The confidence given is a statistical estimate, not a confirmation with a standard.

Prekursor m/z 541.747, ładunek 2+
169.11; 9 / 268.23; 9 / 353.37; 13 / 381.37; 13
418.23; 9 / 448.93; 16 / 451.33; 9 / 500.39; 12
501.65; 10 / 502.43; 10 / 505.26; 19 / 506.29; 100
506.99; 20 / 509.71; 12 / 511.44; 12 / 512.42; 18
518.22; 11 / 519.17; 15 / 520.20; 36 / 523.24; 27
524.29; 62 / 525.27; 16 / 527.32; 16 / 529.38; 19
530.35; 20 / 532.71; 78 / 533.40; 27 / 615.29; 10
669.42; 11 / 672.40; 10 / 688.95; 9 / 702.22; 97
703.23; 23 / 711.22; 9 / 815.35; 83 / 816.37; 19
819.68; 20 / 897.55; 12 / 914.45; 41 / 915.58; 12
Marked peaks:
- y4, 500.39
- y5, 615.29
- y6, 702.22
- b3, 381.37
- b6, 711.22
- y8-H2O, 897.55
- b2-H3PO4, 169.11
- parent-H2O++, 532.71
- y6 isotope, 703.23
Hits: {"S[Phospho]VNSDQKPK": "confident, 99%"}
PTMs: phosphorylation on S1
Formula: C41H72N13O19P
Share of listed intensity explained: 27%
Backbone bonds with an ion: 4 of 8
Precursor neutral mass: 1081.479 Da
Order taken from the database: S1-N3, K7-K9

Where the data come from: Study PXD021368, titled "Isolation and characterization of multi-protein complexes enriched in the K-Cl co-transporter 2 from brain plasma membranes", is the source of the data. Material from Mus musculus was analysed. Conditions of this sample: material: forebrain plasma membrane. MS/MS acquired on LTQ Orbitrap Velos. Fragments were measured at unit resolution, so match them within 0.5 m/z.